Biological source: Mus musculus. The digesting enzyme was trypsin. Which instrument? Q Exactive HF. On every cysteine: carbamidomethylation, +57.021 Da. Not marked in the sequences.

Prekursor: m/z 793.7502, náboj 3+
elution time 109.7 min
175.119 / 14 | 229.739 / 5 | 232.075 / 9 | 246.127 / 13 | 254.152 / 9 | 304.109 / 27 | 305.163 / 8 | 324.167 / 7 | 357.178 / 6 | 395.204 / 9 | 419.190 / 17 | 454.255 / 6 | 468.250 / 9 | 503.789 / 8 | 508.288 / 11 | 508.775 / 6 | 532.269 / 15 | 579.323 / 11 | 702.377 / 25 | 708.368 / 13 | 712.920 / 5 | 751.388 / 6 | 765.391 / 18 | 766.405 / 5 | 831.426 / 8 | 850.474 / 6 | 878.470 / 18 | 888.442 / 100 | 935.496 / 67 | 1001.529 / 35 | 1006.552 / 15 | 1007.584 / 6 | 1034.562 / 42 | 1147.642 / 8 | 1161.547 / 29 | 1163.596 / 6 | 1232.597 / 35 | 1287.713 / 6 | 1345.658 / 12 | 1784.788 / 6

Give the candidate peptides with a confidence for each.
- VSHALAEGLGVIACIGEK[Acetyl]LDER, 99%

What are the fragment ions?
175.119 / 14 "y1" | 229.739 / 5 "none" | 232.075 / 9 "AC internal" | 246.127 / 13 "none" | 254.152 / 9 "none" | 304.109 / 27 "none" | 305.163 / 8 "none" | 324.167 / 7 "b3" | 357.178 / 6 "GEK[Acetyl] internal" | 395.204 / 9 "b4" | 419.190 / 17 "y3" | 454.255 / 6 "none" | 468.250 / 9 "b10²⁺" | 503.789 / 8 "none" | 508.288 / 11 "b5" | 508.775 / 6 "b11-H2O²⁺" | 532.269 / 15 "y4" | 579.323 / 11 "b6" | 702.377 / 25 "y5" | 708.368 / 13 "b7" | 712.920 / 5 "none" | 751.388 / 6 "y13²⁺" | 765.391 / 18 "b8" | 766.405 / 5 "none" | 831.426 / 8 "y6" | 850.474 / 6 "a9" | 878.470 / 18 "b9" | 888.442 / 100 "y7" | 935.496 / 67 "b10" | 1001.529 / 35 "y8" | 1006.552 / 15 "none" | 1007.584 / 6 "none" | 1034.562 / 42 "b11" | 1147.642 / 8 "b12" | 1161.547 / 29 "y9" | 1163.596 / 6 "none" | 1232.597 / 35 "y10" | 1287.713 / 6 "none" | 1345.658 / 12 "none" | 1784.788 / 6 "none"

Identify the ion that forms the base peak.
Peak m/z 888.442 -> y7: the last 7 residues (GEKLDER), charge 1+.

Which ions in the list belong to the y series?
y1, y3, y4, y5, y6, y7, y8, y9, y10 and y13.